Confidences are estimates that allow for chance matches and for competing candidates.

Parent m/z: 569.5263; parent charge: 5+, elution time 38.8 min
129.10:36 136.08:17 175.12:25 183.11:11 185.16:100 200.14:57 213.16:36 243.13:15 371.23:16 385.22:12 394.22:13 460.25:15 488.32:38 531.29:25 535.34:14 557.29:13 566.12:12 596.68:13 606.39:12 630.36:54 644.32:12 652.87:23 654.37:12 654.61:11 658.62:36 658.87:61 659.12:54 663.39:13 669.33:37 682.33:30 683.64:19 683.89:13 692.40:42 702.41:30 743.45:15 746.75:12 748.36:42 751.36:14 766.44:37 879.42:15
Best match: LVKGHAYSVTGAKQVNYRGQVVSLIR, 90%
Modified residues: none
Precursor error: +0.8 ppm
Intensity explained: 52%
Backbone bonds with an ion: 12 of 25
Source protein: Calpain-1 catalytic subunit (CAPN1, P07384)
Residues: 268-293
Observed mass: 2842.595 Da
Residues whose order the peaks leave open: L1-V2, K3-H5, G11-K13, N16-V22, S23-I25
What each peak is:
185.16  a2+
200.14  internal AK
630.36  y17+++
692.40  y19+++
488.32  y4+
766.44  y13++
213.16  b2+
702.41  y12++
175.12  y1+
652.87  y11++
136.08  immonium Y
535.34  b5+
663.39  y18+++
394.22  internal KGHA
596.68  y16+++
566.12  precursor-NH3^5
385.22  b7++
746.75  y20+++

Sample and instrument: Organism(s): Homo sapiens. The protein sample was treated with trypsin for digestion. The spectra were recorded with HCD fragmentation.